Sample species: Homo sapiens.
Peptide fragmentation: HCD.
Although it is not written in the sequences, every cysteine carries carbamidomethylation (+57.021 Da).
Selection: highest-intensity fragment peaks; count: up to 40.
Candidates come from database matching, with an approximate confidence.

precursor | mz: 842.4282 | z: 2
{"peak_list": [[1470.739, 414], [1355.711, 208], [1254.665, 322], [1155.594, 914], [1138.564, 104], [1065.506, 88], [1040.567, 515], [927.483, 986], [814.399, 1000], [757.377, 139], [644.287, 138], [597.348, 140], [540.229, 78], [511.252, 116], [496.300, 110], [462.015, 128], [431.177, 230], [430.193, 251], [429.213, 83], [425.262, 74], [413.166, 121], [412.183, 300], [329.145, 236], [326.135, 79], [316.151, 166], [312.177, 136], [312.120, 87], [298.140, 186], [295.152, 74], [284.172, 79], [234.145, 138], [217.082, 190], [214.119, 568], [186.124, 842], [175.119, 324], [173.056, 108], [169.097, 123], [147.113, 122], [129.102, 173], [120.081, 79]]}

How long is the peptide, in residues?
Its length is 15 residues.

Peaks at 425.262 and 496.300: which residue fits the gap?
They sit 71.038 apart, and that matches alanine (A) (residue mass 71.037).

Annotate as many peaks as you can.
- y1, 175.119
- a2, 186.124
- b2, 214.119
- internal DT, 217.082
- y2-NH3, 295.152
- internal VDT-H2O, 298.140
- b3-NH3, 312.120
- y2, 312.177
- internal VDT, 316.151
- b3, 329.145
- b4-H2O, 412.183
- b4-NH3, 413.166
- y3, 425.262
- b4, 430.193
- internal DTVD, 431.177
- y4, 496.300
- b5-H2O, 511.252
- y5, 597.348
- b6, 644.287
- b7, 757.377
- y7, 814.399
- b9, 927.483
- y9, 1040.567
- y10-NH3, 1138.564
- y10, 1155.594
- y11, 1254.665
- y12, 1355.711
- y13, 1470.739

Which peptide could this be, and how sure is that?
NVDTVDILGCTALHR (prob. 0.99)

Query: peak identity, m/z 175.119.
That's y1 at m/z 175.119, in other words the last residue (R), charge 1+.

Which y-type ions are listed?
y1, y2, y3, y4, y5, y7, y9, y10, y11, y12 and y13.